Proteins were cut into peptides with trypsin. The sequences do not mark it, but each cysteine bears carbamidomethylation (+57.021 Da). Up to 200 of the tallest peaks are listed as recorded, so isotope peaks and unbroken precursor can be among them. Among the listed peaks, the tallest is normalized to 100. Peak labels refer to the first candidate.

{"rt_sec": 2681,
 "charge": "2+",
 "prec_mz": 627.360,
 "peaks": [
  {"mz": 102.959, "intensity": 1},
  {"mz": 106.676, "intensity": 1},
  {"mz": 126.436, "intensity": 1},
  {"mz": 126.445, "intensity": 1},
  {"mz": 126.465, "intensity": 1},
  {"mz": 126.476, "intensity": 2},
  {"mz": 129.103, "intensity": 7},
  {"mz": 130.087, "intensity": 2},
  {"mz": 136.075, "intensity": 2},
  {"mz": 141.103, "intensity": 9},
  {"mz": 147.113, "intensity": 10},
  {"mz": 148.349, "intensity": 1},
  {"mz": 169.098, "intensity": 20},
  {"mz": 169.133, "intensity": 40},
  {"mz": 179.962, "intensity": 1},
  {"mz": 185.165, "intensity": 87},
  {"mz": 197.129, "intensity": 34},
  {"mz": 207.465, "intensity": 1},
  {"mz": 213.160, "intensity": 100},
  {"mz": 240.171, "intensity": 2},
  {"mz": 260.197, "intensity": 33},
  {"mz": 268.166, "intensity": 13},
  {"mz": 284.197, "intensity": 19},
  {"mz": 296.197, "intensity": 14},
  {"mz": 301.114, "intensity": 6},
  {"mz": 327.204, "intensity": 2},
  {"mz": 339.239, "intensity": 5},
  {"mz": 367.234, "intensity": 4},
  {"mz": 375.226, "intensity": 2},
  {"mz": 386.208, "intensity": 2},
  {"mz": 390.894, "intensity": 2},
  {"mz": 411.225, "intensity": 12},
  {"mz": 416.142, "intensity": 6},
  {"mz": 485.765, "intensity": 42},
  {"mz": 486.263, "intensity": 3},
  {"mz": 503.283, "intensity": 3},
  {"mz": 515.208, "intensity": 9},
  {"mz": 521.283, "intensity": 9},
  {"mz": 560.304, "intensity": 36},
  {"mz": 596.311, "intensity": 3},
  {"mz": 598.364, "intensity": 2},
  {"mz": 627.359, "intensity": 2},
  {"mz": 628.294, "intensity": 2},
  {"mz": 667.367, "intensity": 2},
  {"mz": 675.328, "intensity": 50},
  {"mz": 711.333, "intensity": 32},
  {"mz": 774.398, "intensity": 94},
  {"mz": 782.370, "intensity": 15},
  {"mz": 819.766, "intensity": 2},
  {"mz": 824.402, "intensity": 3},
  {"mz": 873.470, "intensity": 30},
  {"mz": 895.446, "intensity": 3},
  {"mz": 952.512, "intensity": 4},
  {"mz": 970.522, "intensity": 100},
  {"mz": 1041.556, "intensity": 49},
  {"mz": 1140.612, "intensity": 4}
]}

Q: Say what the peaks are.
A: [(147.113, "y1"), (260.197, "y2"), (375.226, "y3"), (503.283, "y5"), (560.304, "y6"), (675.328, "y7"), (774.398, "y8"), (873.470, "y9"), (970.522, "y10"), (485.765, "y10 2+"), (1041.556, "y11"), (521.283, "y11 2+"), (213.160, "b2"), (284.197, "b3"), (129.103, "y1-H2O"), (130.087, "y1-NH3"), (952.512, "y10-H2O"), (185.165, "a2"), (627.359, "precursor 2+"), (141.103, "internal-AP-CO"), (169.098, "internal-AP"), (169.133, "internal-PV-CO"), (197.129, "internal-PV"), (268.166, "internal-VAP"), (296.197, "internal-PVV"), (301.114, "internal-DGGA"), (367.234, "internal-VAPV"), (411.225, "internal-PVVD"), (486.263, "y10 2+ iso1")]

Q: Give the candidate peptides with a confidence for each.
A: IVAPVVDGGADIK
Match confidence: confident
Other contenders: none in contention